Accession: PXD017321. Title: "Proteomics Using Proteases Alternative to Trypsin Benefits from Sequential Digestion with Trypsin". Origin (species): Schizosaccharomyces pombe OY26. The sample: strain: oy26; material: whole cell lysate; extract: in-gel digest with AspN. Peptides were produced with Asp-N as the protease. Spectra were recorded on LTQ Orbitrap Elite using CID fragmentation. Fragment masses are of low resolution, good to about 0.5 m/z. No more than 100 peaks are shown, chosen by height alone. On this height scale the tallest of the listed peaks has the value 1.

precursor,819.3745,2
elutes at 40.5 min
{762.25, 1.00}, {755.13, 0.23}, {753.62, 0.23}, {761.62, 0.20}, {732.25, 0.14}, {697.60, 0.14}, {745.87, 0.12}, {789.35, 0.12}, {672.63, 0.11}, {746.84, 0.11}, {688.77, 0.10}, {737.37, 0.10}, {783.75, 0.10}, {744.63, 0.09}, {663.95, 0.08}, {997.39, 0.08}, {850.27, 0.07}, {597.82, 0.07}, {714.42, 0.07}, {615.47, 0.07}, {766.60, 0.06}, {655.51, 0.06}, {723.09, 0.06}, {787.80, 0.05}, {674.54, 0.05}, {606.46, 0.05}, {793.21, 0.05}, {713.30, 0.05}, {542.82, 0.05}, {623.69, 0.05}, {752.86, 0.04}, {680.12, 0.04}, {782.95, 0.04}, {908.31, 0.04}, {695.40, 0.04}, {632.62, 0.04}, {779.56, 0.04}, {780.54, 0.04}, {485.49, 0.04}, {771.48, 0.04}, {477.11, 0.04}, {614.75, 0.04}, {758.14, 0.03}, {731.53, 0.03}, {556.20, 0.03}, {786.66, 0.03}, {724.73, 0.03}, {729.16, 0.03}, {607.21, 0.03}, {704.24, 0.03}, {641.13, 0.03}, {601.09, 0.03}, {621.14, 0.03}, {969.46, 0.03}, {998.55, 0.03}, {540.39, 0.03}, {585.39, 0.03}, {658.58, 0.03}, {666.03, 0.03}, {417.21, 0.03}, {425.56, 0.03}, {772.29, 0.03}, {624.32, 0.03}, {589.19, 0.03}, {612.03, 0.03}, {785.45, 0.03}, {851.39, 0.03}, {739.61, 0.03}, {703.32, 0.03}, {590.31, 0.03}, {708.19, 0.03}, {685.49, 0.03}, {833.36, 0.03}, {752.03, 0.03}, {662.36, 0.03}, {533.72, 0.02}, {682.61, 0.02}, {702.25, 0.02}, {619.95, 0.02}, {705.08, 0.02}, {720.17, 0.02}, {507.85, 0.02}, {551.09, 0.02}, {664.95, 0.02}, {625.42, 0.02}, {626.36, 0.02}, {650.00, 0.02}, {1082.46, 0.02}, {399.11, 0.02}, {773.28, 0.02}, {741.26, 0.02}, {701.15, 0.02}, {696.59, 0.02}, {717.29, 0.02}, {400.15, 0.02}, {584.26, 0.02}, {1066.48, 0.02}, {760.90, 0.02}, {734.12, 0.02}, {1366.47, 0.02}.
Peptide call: DRQRSSHFSQNFE [very strong]
Molecular formula: C68H100N24O24 | Theoretical neutral mass: 1636.7342 Da | Matched intensity: 25% | Cleavages seen: 6 of 12 | Source protein: Ribose-phosphate pyrophosphokinase 1 (SPAC4A8.14, P41831) | Position in protein: 195-207 | Species: Schizosaccharomyces pombe | Precursor neutral mass: 1636.734 Da
Matched peaks:
m/z 556.20: b4
m/z 624.32: y5
m/z 626.36: b5-NH3
m/z 672.63: b11^2
m/z 713.30: b6-NH3
m/z 745.87: b12^2
m/z 762.25: y12^2
m/z 908.31: y7
m/z 1082.46: y9